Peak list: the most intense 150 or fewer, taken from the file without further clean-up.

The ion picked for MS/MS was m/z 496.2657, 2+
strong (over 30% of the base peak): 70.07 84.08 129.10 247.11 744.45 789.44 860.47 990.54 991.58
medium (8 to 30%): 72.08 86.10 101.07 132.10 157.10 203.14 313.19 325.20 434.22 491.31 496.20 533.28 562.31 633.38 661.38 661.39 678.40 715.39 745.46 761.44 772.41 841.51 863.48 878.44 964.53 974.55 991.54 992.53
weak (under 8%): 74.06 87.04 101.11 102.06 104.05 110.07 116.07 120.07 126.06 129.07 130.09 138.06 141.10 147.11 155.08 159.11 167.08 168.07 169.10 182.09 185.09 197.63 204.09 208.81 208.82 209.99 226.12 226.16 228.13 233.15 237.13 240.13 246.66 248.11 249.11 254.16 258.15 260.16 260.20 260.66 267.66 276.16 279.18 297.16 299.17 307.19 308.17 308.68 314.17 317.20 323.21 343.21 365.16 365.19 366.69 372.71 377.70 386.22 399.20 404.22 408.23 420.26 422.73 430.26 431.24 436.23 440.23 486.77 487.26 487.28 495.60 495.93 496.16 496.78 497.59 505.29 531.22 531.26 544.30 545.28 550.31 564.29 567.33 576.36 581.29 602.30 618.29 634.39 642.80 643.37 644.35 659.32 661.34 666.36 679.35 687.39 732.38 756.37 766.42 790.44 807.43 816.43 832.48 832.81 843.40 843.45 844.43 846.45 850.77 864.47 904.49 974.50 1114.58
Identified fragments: y1 +K 147.11; y2 +E 276.16; y4 +EK 533.28; y5 +K 661.39; y6 +Q 789.44; y7 +A 860.47; y1-H2O 129.10; y1-NH3 130.09; y2-H2O 258.15; y5-H2O 643.37; y5-NH3 644.35; y6-NH3 772.41; y6-H2O++ 386.22; y7-NH3 843.45; precursor-H2O++ 487.26; imm(K-NH3) 84.08; imm(Q) 101.07; imm(K) 101.11; imm(E) 102.06; imm(M) 104.05; y6 isotope 790.44
Peptide call: MAQKEKEK (confidence 90%)
Modifications: none
Calculated mass: 990.5168 Da
Precursor error: +0.0 ppm
Matched intensity: 28%
Cleavages seen: 6 of 7
Precursor neutral mass: 990.517 Da
Looks chimeric with: SPKSMSNKL, charge 2, m/z 496.27; its peaks: y1 132.10; b2 185.09; y2 260.20; b3 313.19; b6 618.29; y6 679.35; y7 807.43; y8 904.49

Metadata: Species: Homo sapiens. Prep note: protease digestion skipped. The peptides were measured on orbitrap.